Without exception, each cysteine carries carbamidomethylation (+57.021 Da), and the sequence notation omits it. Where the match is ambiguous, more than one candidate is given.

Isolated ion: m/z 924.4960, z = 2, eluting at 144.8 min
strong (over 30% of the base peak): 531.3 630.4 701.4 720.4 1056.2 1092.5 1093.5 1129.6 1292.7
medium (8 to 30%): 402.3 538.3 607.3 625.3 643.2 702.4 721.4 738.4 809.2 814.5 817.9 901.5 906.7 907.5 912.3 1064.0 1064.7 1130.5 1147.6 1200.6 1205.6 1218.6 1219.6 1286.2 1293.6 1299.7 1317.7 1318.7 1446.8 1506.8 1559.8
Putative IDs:
* NVQTLSIYDIAVELNR (prob. 0.99)
Mods: none; Molecular formula: C81H134N22O27; Error: -0.8 ppm; Observed mass: 1846.977 Da; Order taken from the database: N1-V2, T4-L5, Y8-D9, N15-R16
What each peak is: y3 402.3, y4 531.3, b5-H2O 538.3, b6-H2O 625.3, y5 630.4, b6 643.2, y6 701.4, y6 isotope 702.4, b7-H2O 738.4, y7 814.5, y14²⁺ 817.9, b8-H2O 901.5, y9 1092.5, y9 isotope 1093.5, b10-H2O 1129.6, b10-H2O isotope 1130.5, b10 1147.6, b11-H2O 1200.6, y10 1205.6, b11 1218.6, b11 isotope 1219.6, y11 1292.7, y11 isotope 1293.6, b12-H2O 1299.7, b12 1317.7, b12 isotope 1318.7, b13 1446.8, y13 1506.8, b14 1559.8

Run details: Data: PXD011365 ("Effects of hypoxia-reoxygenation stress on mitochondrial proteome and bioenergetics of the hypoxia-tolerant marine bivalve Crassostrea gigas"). Sample origin: Magallana gigas. Sample details: material: gill mitochondria; extract: phosphoprotein-enriched mitochondrial proteins. Peptides were produced with trypsin as the protease. Fragmentation: CID. Low-resolution MS/MS; allow 0.5 m/z on fragment masses.